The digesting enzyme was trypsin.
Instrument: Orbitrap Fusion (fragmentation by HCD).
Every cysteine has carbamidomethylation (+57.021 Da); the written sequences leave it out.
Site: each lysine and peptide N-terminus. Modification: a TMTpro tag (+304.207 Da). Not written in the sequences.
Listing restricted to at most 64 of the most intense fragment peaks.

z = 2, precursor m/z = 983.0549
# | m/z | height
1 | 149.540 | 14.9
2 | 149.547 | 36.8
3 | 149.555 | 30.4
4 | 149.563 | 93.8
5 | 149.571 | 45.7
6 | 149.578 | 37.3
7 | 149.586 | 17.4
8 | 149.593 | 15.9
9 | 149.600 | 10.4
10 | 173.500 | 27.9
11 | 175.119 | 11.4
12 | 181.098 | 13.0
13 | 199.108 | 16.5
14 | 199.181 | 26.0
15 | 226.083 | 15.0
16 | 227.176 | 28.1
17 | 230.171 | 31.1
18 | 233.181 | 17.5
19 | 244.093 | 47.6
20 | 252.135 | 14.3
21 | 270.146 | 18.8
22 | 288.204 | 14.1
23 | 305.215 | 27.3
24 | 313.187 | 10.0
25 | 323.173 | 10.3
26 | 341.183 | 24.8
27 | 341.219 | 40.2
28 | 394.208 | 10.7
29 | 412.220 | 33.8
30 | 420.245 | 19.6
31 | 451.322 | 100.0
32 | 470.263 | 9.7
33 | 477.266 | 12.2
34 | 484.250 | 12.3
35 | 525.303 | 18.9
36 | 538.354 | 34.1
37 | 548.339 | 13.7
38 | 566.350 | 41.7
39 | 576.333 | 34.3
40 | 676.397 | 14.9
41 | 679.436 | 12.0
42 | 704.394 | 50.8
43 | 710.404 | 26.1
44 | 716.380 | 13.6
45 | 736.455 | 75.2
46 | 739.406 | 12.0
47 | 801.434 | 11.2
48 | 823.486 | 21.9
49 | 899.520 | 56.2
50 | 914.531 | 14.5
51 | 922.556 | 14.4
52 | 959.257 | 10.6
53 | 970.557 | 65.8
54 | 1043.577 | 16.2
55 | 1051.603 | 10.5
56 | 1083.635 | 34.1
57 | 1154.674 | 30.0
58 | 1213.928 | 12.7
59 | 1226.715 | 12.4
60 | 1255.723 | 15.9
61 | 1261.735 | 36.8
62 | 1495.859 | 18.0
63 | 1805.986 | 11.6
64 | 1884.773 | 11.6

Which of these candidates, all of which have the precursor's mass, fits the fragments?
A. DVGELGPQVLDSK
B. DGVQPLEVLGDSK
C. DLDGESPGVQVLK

Pick B, DGVQPLEVLGDSK. b and y ions that find a matching peak: 4 for A, 14 for B and 3 for C.

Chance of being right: 90%
Explained peaks: 305.215 (whole tag) | 420.245 (b1) | 451.322 (y1) | 477.266 (b2) | 538.354 (y2) | 548.339 (a3) | 576.333 (b3) | 676.397 (a4) | 704.394 (b4) | 710.404 (y4) | 823.486 (y5) | 914.531 (b6) | 922.556 (y6) | 1043.577 (b7) | 1051.603 (y7) | 1255.723 (b9) | 1261.735 (y9)